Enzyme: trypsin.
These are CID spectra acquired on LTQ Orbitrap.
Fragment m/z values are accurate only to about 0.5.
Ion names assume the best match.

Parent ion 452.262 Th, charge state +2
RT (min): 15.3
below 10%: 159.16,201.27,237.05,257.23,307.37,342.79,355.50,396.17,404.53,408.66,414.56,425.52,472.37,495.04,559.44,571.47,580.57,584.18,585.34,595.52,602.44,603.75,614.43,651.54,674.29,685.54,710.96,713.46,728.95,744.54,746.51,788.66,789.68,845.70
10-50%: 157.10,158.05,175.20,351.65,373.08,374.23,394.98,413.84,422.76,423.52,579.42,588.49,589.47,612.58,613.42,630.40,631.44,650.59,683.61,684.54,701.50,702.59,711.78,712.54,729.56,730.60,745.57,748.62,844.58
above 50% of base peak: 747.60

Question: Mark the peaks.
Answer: 175.20 (y1 +R), 579.42 (y5), 650.59 (y6 +A), 747.60 (y7 +P), 472.37 (b4), 559.44 (b5 +S), 630.40 (b6 +A), 729.56 (b7 +V), 257.23 (y2-NH3), 307.37 (b3-H2O), 613.42 (b6-NH3), 712.54 (b7-NH3), 602.44 (a6), 580.57 (y5 M+1), 614.43 (b6-NH3 M+1), 631.44 (b6 M+1), 651.54 (y6 M+1), 713.46 (b7-NH3 M+1), 730.60 (b7 M+1), 748.62 (y7 M+1)

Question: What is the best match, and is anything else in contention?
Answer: RPAFSAVR
ID confidence: 99%

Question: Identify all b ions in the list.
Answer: b4, b5, b6 and b7.